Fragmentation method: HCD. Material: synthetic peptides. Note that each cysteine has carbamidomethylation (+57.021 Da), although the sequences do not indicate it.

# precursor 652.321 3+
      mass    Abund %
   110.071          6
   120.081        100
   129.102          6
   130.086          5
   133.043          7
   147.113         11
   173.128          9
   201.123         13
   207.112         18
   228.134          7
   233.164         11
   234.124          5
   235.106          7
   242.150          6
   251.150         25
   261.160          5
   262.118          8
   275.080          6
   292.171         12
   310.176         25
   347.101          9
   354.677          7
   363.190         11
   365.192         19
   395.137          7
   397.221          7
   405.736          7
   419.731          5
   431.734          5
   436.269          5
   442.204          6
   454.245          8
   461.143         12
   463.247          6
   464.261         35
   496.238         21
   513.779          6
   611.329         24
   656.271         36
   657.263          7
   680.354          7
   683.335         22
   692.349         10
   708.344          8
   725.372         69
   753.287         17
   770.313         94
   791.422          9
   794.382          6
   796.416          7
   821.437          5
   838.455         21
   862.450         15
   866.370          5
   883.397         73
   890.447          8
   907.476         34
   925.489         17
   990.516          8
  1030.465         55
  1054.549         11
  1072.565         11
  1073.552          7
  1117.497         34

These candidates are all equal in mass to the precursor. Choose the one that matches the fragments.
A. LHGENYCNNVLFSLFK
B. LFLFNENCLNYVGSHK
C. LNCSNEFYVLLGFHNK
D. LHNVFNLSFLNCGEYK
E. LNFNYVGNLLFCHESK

Result: D, LHNVFNLSFLNCGEYK.

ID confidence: firm
Assignments:
imm(H)	110.071
imm(F)	120.081
y1-H2O	129.102
y1-NH3	130.086
imm(C(cam))	133.043
y1	147.113
internal LS-CO	173.128
internal LS	201.123
internal SF-CO	207.112
internal NL	228.134
internal FL-CO	233.164
internal FN-CO	234.124
internal SF	235.106
b2	251.150
internal FL	261.160
internal FN	262.118
internal NC	275.080
y2	310.176
internal CGE	347.101
b6-NH3^2	354.677
b6^2	363.190
b3	365.192
b7^2	419.731
a4	436.269
y7^2	442.204
b8-H2O^2	454.245
internal NCGE	461.143
b8^2	463.247
b4	464.261
y4	496.238
b5	611.329
y5	656.271
b6-NH3	708.344
b6	725.372
y6-NH3	753.287
y6	770.313
b7-NH3	821.437
b7	838.455
y7-NH3	866.370
y7	883.397
b8-H2O	907.476
b8	925.489
y8	1030.465
b9-H2O	1054.549
b9	1072.565
y9	1117.497